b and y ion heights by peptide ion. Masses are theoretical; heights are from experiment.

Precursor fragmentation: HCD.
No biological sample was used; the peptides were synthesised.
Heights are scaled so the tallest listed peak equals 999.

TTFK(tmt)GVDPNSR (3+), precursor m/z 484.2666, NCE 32
175.119 30 y1
203.103 80 b2
237.127 20 y4++
262.151 10 y2
376.194 20 y3
473.247 999 y4
551.314 210 y8++
588.274 220 y5
624.849 290 y9++
675.372 30 y10++
687.342 30 y6
707.429 10 b4
744.363 200 y7
764.450 20 b5

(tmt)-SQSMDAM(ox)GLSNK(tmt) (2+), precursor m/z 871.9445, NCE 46
317.202 669 b1
376.276 340 y1
445.261 480 b2
490.319 260 y2
532.293 480 b3
577.351 280 y3
663.333 190 b4
690.435 60 y4
747.456 200 y5
778.360 999 b5
849.397 220 b6

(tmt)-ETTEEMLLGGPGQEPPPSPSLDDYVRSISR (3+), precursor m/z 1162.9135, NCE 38
175.119 370 y1
262.151 110 y2
309.688 40 y5++
359.213 430 b1
375.235 60 y3
440.754 999 y7++
460.260 220 b2
462.267 220 y4
498.267 629 y8++
555.781 70 y9++
561.308 200 b3
612.323 40 y10++
690.351 330 b4
704.365 160 y12++
747.881 40 y13++
796.407 210 y14++
819.393 899 b5
844.934 410 y15++
880.500 300 y7
893.460 689 y16++
950.434 949 b6
995.527 230 y8
1063.518 699 b7
1156.069 40 y22++
1176.602 340 b8
1233.623 190 b9
1290.645 170 b10

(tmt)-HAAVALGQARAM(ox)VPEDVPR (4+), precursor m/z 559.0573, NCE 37
175.119 90 y1
184.118 50 b1++
219.637 280 b2++
255.155 569 b3++
272.172 120 y2
304.690 559 b4++
340.208 260 b5++
356.685 140 y6++
367.229 320 b1
371.240 559 y3
396.750 10 b6++
425.261 10 b7++
438.266 380 b2
486.267 130 y4
509.303 999 b3
583.321 20 b15+++
593.306 20 y10++
608.372 370 b4
615.310 90 y5
628.824 70 y11++
638.378 40 b11++
679.409 410 b5
692.854 80 y12++
711.896 110 b12++
712.362 360 y6
721.364 619 y13++
761.430 20 b13++
777.906 230 y14++
792.493 20 b6
811.431 30 y7
813.425 210 y15++
862.959 30 y16++

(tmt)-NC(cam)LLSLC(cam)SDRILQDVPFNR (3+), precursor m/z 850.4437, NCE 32
175.119 120 y1
344.213 30 b1
504.244 30 b2
533.283 170 y4
617.328 50 b3
629.357 240 y10++
632.352 709 y5
724.863 90 b10++
730.412 70 b4
810.402 20 y13++
817.444 40 b5
837.947 40 b12++
875.437 40 y7
901.976 30 b13++
910.460 40 y15++
930.528 50 b6
959.490 999 b14++
967.002 30 y16++
988.521 40 y8
1009.024 150 b15++
1023.544 30 y17++
1101.605 40 y9
1103.559 40 y18++
1131.085 30 b17++
1188.106 50 b18++
1292.618 50 b9

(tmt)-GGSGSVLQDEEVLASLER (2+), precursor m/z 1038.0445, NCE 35
175.119 789 y1
287.192 220 b1
304.162 90 y2
344.213 170 b2
417.246 130 y3
431.245 210 b3
488.267 220 b4
504.278 200 y4
575.299 789 b5
580.793 60 y10++
674.367 829 b6
688.399 220 y6
787.451 999 b7
915.510 390 b8
916.510 470 y8
1030.537 829 b9
1045.552 949 y9
1159.579 210 b10
1160.579 370 y10
1288.638 739 y11
1387.690 300 b12
1401.722 350 y12
1500.774 270 b13
1571.811 100 b14
1587.822 70 y14
1644.844 100 y15
1658.844 60 b15
1731.876 70 y16
1788.897 90 y17
1900.970 150 b17

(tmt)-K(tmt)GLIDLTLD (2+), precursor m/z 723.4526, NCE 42
247.129 30 y2
435.812 70 b4++
493.326 999 b5++
549.868 70 b6++
587.428 20 b1
600.392 30 b7++
644.450 20 b2
757.534 30 b3
870.618 10 b4
985.645 60 b5

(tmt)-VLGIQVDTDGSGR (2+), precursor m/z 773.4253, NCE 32
175.119 110 y1
232.140 20 y2
319.172 20 y3
329.239 539 b1
376.194 999 y4
442.323 280 b2
491.221 30 y5
499.344 220 b3
592.269 639 y6
612.428 230 b4
707.295 70 y7
740.487 230 b5
806.364 70 y8
839.555 120 b6
934.422 160 y9
954.582 470 b7
1047.506 60 y10
1055.630 40 b8
1104.528 340 y11
1170.657 470 b9
1217.612 500 y12
1227.678 20 b10
1314.710 30 b11